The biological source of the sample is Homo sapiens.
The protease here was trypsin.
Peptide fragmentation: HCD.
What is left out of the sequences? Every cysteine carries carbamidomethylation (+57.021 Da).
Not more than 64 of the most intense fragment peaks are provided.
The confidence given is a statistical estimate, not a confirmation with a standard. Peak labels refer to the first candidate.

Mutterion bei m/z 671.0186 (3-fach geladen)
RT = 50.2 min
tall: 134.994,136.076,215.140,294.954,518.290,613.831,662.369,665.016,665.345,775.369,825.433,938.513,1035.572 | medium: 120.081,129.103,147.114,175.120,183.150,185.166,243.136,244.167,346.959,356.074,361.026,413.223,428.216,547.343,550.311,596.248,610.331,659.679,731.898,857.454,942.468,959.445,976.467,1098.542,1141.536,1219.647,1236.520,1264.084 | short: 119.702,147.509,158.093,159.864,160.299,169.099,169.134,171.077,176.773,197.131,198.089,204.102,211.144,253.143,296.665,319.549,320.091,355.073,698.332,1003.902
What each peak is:
| m/z | ion |
|---|---|
| 120.081 | imm. F |
| 129.103 | y1-H2O |
| 136.076 | imm. Y |
| 147.114 | y1 |
| 183.150 | internal-PL-CO |
| 198.089 | b2-H2O |
| 211.144 | internal-PL |
| 413.223 | y6^2 |
| 428.216 | internal-KDPS |
| 518.290 | y8^2 |
| 547.343 | y4 |
| 610.331 | y10^2 |
| 662.369 | y5 |
| 665.016 | prec-H2O^3 |
| 665.345 | prec-NH3^3 |
| 731.898 | y12^2 |
| 775.369 | b7-NH3 |
| 825.433 | y6 |
| 938.513 | y7 |
| 959.445 | b9-NH3 |
| 976.467 | b9 |
| 1035.572 | y8 |
| 1219.647 | y10 |
Top candidate: QSFSVKDPSPLYDMLRK
Assignment confidence: 99%
Intensity explained: 56% | Bonds covered: 8 of 16 | From protein: Protein Mdm4 (MDM4, O15151) | Taxon: Homo sapiens | Order taken from the database: Q1-V5, K6-D7, P8-S9, M14-R16